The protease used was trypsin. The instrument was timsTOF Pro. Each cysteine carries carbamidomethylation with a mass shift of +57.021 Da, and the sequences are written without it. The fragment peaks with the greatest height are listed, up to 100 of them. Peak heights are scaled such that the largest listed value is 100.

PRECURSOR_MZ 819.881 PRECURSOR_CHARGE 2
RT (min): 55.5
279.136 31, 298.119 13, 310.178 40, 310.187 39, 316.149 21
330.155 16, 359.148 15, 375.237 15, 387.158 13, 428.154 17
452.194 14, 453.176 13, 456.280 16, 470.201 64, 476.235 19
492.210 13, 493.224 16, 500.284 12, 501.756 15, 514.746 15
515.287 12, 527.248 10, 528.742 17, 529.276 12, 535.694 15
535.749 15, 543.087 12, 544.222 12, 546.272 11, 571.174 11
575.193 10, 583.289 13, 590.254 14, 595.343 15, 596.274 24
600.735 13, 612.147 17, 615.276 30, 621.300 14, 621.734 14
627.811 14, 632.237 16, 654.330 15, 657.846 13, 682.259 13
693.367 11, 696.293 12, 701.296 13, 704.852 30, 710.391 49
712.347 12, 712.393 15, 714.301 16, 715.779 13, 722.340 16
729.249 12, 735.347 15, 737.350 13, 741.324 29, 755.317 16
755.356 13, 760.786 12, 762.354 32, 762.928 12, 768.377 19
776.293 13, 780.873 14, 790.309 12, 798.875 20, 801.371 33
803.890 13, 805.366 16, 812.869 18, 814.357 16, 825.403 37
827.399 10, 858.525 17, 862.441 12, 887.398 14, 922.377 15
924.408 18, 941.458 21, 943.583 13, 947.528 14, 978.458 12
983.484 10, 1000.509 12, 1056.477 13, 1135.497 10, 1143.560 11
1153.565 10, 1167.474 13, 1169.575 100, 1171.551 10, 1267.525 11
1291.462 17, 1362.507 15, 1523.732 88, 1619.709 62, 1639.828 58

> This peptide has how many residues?
Number of residues: 13.

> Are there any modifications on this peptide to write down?
No, nothing to report.

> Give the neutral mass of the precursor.
1637.747 Da [(m/z − 1.00728) × 2].

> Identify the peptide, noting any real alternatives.
#1 DDRPLIDCAICYK (99%)

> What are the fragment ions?
m/z 310.178: y2
m/z 387.158: b3
m/z 452.194: y3-H2O
m/z 453.176: y3-NH3
m/z 470.201: y3
m/z 493.224: b8++
m/z 528.742: b9++
m/z 583.289: y4
m/z 654.330: y5
m/z 693.367: b6-NH3
m/z 704.852: y11++
m/z 710.391: b6
m/z 814.357: y6
m/z 825.403: b7
m/z 1056.477: b9
m/z 1169.575: b10
m/z 1523.732: y12

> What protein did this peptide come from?
Retinoic acid receptor responder protein 2 (GSONMT00065824001, A0A060W945, Oncorhynchus mykiss), residues 117 to 129 (shared; other genes: 3).

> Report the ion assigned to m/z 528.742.
The ion observed at m/z 528.742 is b9++. It represents the first 9 residues (DDRPLIDCA), charge 2+.

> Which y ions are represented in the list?
y2, y3, y4, y5, y6, y11 and y12.